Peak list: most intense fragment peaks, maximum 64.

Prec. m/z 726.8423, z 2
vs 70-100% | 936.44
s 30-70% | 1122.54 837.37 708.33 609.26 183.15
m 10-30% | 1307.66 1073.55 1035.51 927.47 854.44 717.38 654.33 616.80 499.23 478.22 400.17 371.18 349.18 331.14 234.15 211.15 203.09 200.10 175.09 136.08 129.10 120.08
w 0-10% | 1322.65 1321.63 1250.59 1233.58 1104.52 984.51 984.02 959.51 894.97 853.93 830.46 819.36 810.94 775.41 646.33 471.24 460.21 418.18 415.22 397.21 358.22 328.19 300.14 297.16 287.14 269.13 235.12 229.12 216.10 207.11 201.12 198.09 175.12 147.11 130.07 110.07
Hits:
1. MAQSVVEVMEDSK 0.99
Mass error: +4.4 ppm | Explained intensity: 64% | Protein: V-type proton ATPase subunit C 2 (ATP6V1C2, Q8NEY4)
Explained peaks: 147.11 = y1 | 234.15 = y2 | 349.18 = y3 | 478.22 = y4 | 609.26 = y5 | 708.33 = y6 | 837.37 = y7 | 936.44 = y8 | 1035.51 = y9 | 1122.54 = y10 | 1250.59 = y11 | 1321.63 = y12 | 203.09 = b2 | 331.14 = b3 | 418.18 = b4 | 129.10 = y1-H2O | 460.21 = y4-H2O | 819.36 = y7-H2O | 1233.58 = y11-NH3 | 616.80 = y11-H2O++ | 400.17 = b4-H2O | 499.23 = b5-H2O | 175.09 = a2 | 198.09 = internal QS-H2O | 200.10 = internal AQ | 201.12 = internal VE-CO | 216.10 = internal QS | 229.12 = internal VE | 269.13 = internal AQS-H2O | 287.14 = internal AQS | 328.19 = internal VVE | 415.22 = internal SVVE | 1322.65 = y12 13C

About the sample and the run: The sample comes from Homo sapiens. Proteins were cut into peptides with trypsin. Note that fragmentation was by HCD.